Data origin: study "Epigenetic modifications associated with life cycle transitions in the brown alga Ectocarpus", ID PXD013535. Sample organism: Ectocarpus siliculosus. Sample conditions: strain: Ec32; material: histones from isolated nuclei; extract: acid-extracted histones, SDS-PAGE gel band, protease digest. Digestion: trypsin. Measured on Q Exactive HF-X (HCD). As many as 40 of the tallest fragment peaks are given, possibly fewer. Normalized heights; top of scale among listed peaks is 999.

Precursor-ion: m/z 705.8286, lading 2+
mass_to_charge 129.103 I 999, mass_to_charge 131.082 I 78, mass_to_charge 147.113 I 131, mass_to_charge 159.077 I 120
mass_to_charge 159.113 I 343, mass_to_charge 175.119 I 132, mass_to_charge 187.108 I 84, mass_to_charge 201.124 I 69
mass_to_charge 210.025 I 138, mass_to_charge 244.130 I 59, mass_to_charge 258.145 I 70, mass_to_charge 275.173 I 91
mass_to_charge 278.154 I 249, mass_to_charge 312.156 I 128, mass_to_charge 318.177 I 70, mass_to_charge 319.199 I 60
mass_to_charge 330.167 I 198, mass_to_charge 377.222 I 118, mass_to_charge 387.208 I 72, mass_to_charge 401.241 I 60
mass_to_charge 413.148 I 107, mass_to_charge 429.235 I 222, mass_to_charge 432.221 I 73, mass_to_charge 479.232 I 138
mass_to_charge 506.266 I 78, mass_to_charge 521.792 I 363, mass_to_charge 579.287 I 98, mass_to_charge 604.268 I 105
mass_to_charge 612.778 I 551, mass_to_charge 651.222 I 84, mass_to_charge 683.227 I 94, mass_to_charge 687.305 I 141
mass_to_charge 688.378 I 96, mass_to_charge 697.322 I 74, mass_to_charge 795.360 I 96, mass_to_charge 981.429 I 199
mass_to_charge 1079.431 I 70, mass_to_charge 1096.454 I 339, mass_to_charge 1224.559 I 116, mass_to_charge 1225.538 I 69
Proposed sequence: SVKDGETDFNGNK (confidence 0.99)
Modified residues: none; Calculated mass: 1409.6423 Da; Precursor error: +0.3 ppm; Matched intensity: 53%; Protein's organism: Ectocarpus siliculosus; Neutral mass: 1409.643 Da
Peaks accounted for: y1-H2O 129.103; y1 147.113; a2 159.113; b2 187.108; y2-NH3 244.130; y3 318.177; y4 432.221; y5 579.287; y11-NH3(2+) 604.268; y11(2+) 612.778; p-NH3(2+) 697.322; y7 795.360; y9 981.429; y10-NH3 1079.431; y10 1096.454; y11 1224.559